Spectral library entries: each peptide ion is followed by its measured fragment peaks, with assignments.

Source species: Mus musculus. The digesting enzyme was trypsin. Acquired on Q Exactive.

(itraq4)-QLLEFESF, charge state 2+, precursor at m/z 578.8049
102.055 14 imm(E)
110.071 6
120.081 100 imm(F)
136.075 12
145.108 16 tag ion
149.045 9
159.092 15
166.086 84 y1
175.119 23
178.212 6
201.124 5
207.113 17
219.174 6
221.085 14
235.108 9 y2-H2O
243.133 8 internal LE
249.123 9 internal EF-CO
253.118 48 y2
273.168 35 b1
277.118 11 internal EF
288.203 6
291.215 23
299.061 7
346.140 8
355.070 13
356.071 17
357.067 6
386.252 52 b2
402.248 6
404.298 8
431.283 12
471.342 12 a3
499.337 47 b3
600.384 9 a4
627.375 6
628.378 89 b4
747.452 6 a5
775.449 23 b5
817.383 5
904.491 9 b6
Chance of being right: 99%

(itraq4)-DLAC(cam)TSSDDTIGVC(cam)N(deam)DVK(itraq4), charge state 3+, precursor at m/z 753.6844
110.071 22
133.043 13 imm(C(cam))
145.108 33 tag ion
163.119 24
175.119 14
246.157 12
260.136 12 b1
276.150 15
291.215 65 y1
360.202 14
373.221 12 b2
377.197 37
390.283 62 y2
432.240 30
433.242 36
444.257 32 b3
448.270 17
449.273 26
458.253 16
459.259 20
476.265 81
477.269 100
479.273 18
505.311 26 y3
507.268 29
509.273 22
513.279 12
604.287 18 b4
611.333 12
612.338 45
620.341 26 y4
622.363 12
639.330 19
640.332 74
692.355 14
780.367 15 y5
936.462 12 y7
994.430 12 b8
1109.451 17 b9
1192.493 12 b10-H2O
Chance of being right: 99%

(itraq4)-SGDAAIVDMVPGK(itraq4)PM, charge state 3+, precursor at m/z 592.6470
104.053 20 imm(M)
120.081 12
136.076 13
145.108 18 tag ion
175.119 26
215.103 11 internal VD
216.145 24
228.182 11
245.124 15
247.111 14 y2
263.139 35
291.215 50
301.236 13
302.239 13
329.231 77
337.195 31 y5²⁺
358.221 22
376.166 10
376.223 8
377.226 18
390.283 15
399.283 17
404.189 20 b3
427.279 60 internal PGK(itraq4)
464.228 16
475.227 22 b4
477.295 21
546.265 100 b5
575.261 28
576.329 14 y4
659.349 66 b6
673.383 83 y5
700.411 10
701.355 13
736.365 10
758.415 13 b7
829.449 9
873.444 90 b8
1004.482 9 b9
1039.541 9
Chance of being right: 99%

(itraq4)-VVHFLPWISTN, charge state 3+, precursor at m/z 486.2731
110.071 32 imm(H)
120.081 88 imm(F)
125.071 17
130.065 14
133.061 100 y1
136.076 28
145.109 26 tag ion
154.048 13
159.091 27 imm(W)
171.076 12
175.119 23
217.082 18 y2-NH3
234.108 32 y2
240.656 19 b3²⁺
244.177 14 b1
256.144 100 internal PW-CO
263.139 22
274.151 16
284.139 75 internal PW
285.119 13
291.215 15
314.189 61 b4²⁺
332.536 13
338.198 31
343.246 25 b2
345.225 18
356.735 20
370.732 35 b5²⁺
387.235 15
394.740 15
440.054 12
452.309 34 a3
480.305 98 b3
503.295 19 b7-H2O²⁺
574.333 99
599.377 28 a4
627.373 79 b4
687.417 57
740.457 85 b5
758.451 36
Chance of being right: 99%